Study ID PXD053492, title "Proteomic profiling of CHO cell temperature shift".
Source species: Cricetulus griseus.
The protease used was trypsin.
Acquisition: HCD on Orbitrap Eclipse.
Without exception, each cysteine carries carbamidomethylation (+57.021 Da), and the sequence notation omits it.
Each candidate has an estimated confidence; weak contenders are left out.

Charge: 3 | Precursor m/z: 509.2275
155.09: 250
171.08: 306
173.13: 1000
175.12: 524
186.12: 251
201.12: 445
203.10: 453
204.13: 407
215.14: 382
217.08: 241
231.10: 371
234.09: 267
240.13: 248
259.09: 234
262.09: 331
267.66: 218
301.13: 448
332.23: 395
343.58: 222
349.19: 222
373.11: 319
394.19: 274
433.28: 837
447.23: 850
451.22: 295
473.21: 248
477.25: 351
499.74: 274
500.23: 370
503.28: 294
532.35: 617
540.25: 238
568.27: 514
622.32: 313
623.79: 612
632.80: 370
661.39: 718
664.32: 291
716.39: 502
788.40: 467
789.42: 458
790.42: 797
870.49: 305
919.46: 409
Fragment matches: 204.13: y2 +GK; 332.23: y3 +K; 433.28: y4 +T; 532.35: y5 +V; 661.39: y6 +E; 790.42: y7 +E; 919.46: y8 +E; 568.27: y10^2 +SE; 632.80: y11^2 +E; 262.09: b2 +CT; 186.12: y2-H2O; 623.79: y11-H2O^2; 373.11: b3-H2O; 234.09: a2
Assignment: CTESEEEEVTKGK - high
Chemical formula: C60H100N16O28S | Theoretical neutral mass: 1524.6614 Da | Precursor mass error: -0.5 ppm | Backbone bonds with an ion: 9 of 12 | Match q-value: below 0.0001